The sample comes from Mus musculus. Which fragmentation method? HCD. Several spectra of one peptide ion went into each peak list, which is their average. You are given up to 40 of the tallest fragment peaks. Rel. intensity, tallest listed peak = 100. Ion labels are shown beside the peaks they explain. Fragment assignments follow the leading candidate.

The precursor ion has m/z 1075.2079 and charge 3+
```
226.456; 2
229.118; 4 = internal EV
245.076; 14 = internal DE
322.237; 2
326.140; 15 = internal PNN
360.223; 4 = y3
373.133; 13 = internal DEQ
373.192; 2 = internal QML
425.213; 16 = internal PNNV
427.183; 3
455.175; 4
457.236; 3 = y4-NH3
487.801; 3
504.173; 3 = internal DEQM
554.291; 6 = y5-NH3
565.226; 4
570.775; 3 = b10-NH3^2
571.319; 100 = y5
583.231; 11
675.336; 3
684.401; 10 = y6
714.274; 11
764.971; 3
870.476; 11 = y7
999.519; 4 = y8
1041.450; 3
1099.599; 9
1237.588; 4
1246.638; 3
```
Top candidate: KEVDEQMLAIQNKNSSYFVEWIPNNVK 60% or none of these 40%